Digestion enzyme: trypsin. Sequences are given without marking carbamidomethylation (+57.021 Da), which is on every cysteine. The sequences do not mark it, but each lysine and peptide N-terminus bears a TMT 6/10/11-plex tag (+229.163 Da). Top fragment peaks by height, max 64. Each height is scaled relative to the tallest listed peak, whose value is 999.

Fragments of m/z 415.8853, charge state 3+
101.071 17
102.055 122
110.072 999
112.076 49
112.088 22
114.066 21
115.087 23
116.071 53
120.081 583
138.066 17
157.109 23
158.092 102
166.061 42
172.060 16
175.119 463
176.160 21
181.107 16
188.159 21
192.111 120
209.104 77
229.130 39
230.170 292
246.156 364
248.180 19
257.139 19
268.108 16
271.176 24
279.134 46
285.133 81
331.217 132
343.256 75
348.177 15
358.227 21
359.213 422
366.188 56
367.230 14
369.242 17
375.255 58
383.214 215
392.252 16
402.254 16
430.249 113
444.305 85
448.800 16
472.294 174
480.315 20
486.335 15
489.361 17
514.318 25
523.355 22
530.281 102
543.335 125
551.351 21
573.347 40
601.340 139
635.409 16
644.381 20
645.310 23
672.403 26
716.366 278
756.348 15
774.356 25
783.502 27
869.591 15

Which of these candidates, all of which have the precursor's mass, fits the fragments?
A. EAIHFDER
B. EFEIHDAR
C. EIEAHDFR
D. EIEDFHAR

D - EIEDFHAR. Matched b and y ions: 4 for A, 3 for B, 6 for C and 11 for D.

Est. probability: 99%
Ions assigned:
mz,ion
175.119,y1
246.156,y2
383.214,y3
192.111,y3 2+
530.281,y4
645.310,y5
774.356,y6
359.213,b1
472.294,b2
601.340,b3
716.366,b4
157.109,y1-H2O
158.092,y1-NH3
229.130,y2-NH3
366.188,y3-NH3
756.348,y6-H2O
331.217,a1
444.305,a2
573.347,a3
181.107,int HA-CO
209.104,int HA
257.139,int FH-CO
285.133,int FH
102.055,immonium E
110.072,immonium H
112.088,immonium R-NH3
120.081,immonium F
230.170,intact tag